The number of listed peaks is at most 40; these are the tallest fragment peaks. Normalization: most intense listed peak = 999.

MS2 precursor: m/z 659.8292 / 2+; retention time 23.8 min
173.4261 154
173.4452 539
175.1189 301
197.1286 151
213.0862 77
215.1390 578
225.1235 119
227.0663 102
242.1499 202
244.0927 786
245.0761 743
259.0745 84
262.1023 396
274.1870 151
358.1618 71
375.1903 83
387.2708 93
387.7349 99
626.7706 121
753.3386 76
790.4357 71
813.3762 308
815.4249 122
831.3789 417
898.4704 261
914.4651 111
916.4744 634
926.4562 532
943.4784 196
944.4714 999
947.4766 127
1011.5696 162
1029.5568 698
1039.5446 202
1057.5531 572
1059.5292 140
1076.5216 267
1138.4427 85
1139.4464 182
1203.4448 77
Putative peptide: EIESRESIIQD, 0.99
Mods: none
Elemental formula: C54H91N15O23
Intensity explained: 70%
Cleavages seen: 5 of 10
From protein: Threonine--tRNA ligase (thrS, Q189B8)
Position in protein: 629-639
Organism: Clostridioides difficile
Ion assignments:
  215.14 a2
  225.12 b2-H2O
  242.15 int(IQ)
  244.09 y2-H2O
  245.08 y2-NH3
  262.10 y2
  358.16 y3-NH3
  375.19 y3
  813.38 b7-H2O
  831.38 b7
  916.47 a8
  926.46 b8-H2O
  944.47 b8
  947.48 y8
  1029.56 a9
  1039.54 b9-H2O
  1057.55 b9
  1076.52 y9

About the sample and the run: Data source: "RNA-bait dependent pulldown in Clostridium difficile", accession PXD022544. This sample is of Clostridioides difficile 630 origin. Recorded for this sample: strain: 630; material: cell lysate; extract: RNA-bait pull-down eluate (streptavidin beads). Enzymatic digestion was performed using trypsin. Recorded with HCD fragmentation (instrument: Orbitrap Fusion).